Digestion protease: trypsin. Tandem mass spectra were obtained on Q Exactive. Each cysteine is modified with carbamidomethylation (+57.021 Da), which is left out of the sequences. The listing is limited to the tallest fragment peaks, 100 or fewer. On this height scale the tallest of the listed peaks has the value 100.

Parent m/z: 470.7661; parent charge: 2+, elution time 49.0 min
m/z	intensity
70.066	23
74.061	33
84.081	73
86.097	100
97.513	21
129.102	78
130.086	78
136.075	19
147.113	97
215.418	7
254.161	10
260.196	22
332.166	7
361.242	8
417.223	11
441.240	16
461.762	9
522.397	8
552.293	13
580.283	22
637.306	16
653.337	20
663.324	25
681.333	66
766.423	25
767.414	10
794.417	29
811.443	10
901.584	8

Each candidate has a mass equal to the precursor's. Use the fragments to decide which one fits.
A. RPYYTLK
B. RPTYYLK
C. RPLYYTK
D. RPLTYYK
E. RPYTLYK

Candidate A. Compare the matched b and y ions: 8 for A, 5 for B, 3 for C, 3 for D and 4 for E.

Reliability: almost certain
Peak annotations: {"immonium P": 70.066, "immonium T": 74.061, "immonium K-NH3": 84.081, "immonium L/I": 86.097, "y(1)-H2O": 129.102, "y(1)-NH3": 130.086, "immonium Y": 136.075, "y(1)": 147.113, "b(2)": 254.161, "y(2)": 260.196, "b(5)-H2O²⁺": 332.166, "y(3)": 361.242, "b(3)": 417.223, "p-H2O²⁺": 461.762, "a(4)": 552.293, "b(4)": 580.283, "a(5)": 653.337, "b(5)-H2O": 663.324, "b(5)": 681.333, "a(6)": 766.423, "b(6)": 794.417}